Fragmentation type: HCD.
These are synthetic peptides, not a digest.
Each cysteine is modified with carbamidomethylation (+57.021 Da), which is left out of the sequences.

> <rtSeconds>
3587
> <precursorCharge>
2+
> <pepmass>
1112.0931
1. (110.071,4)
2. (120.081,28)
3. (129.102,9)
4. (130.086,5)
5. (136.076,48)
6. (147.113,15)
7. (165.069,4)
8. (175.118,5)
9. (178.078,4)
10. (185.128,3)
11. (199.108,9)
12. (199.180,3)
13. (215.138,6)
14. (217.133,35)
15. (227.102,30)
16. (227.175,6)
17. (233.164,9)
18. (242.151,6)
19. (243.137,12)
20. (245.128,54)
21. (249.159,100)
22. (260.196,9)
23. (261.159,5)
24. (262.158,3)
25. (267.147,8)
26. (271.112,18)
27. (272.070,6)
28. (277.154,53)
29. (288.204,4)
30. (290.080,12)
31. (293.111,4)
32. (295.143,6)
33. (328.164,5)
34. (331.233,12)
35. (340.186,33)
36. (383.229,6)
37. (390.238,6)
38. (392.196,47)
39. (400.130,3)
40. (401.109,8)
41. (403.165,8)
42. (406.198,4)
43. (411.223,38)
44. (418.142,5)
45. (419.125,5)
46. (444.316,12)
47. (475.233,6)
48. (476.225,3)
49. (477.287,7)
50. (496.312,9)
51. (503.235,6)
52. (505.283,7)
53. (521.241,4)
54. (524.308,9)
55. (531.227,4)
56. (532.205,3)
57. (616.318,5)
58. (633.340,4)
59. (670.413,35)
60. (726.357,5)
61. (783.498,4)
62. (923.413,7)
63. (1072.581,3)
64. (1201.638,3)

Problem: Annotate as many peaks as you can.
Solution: [(147.113, "y(1)+"), (260.196, "y(2)+"), (331.233, "y(3)+"), (444.316, "y(4)+"), (670.413, "y(6)+"), (783.498, "y(7)+"), (277.154, "b(2)+"), (390.238, "b(3)+"), (129.102, "y(1)-H2O+"), (130.086, "y(1)-NH3+"), (249.159, "a(2)+"), (340.186, "internal LEP"), (392.196, "internal PFF"), (400.130, "internal QCE-H2O"), (403.165, "internal CEI"), (411.223, "internal PELA"), (418.142, "internal QCE"), (505.283, "internal PFFI"), (521.241, "internal EPFF"), (524.308, "internal PELAI"), (633.340, "internal PFFIQ"), (120.081, "immonium F"), (136.076, "immonium Y")]

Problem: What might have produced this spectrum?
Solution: YILEPFFIQCEIPELAIK, 0.99

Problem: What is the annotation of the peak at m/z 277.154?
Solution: The ion b(2)+ gives the peak at m/z 277.154; it corresponds to the first 2 residues (YI), charge 1+.